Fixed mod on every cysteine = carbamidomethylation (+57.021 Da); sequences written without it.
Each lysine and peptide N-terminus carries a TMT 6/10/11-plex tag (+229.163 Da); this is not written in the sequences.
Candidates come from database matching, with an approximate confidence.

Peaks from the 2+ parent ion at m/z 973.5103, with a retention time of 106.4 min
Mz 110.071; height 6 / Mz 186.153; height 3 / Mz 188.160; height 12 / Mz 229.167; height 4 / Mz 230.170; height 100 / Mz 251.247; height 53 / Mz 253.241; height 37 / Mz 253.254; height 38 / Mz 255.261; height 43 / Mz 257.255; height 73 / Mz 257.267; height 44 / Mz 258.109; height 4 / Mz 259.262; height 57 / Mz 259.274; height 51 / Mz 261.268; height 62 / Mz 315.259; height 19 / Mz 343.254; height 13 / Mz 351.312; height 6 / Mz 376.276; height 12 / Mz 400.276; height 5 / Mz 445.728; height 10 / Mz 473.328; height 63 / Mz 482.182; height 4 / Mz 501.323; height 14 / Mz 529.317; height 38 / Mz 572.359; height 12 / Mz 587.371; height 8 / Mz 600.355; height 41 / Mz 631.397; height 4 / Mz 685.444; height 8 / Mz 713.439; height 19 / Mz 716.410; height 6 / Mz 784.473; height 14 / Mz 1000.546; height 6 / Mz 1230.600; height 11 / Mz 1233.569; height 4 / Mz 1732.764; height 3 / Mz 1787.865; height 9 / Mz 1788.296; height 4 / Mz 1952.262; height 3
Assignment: IGEAIATDDDENPK
Chance of being right: 99%
Formula: C77[13C]8H138N18[15N]2O31
Precursor error: +0.7 ppm
Intensity explained: 43%
Bond coverage: 11 of 13
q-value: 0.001
Protein match: cellulase (MGAL_10B058072, A0A8B6CAT4)
Order not shown by the fragments: T7-D8
Ions assigned:
- intact tag, 230.170
- int(GEA), 258.109
- a1, 315.259
- b1, 343.254
- y1, 376.276
- b2, 400.276
- y2, 473.328
- a3, 501.323
- b3, 529.317
- a4, 572.359
- y3, 587.371
- b4, 600.355
- a5, 685.444
- b5, 713.439
- y4, 716.410
- b6, 784.473
- b8, 1000.546
- b10, 1230.600
- y9, 1233.569

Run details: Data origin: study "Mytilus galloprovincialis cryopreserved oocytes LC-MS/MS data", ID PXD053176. Source organism: Mytilus galloprovincialis. Conditions of this sample: material: oocytes; multiplexed conditions: seawater control, DMSO 1.5 M, ethylene glycol 1.5 M, each cryoprotectant with flash freezing or monitored slow freezing; fraction: 1. Enzyme: trypsin. Instrument: LTQ Orbitrap Elite.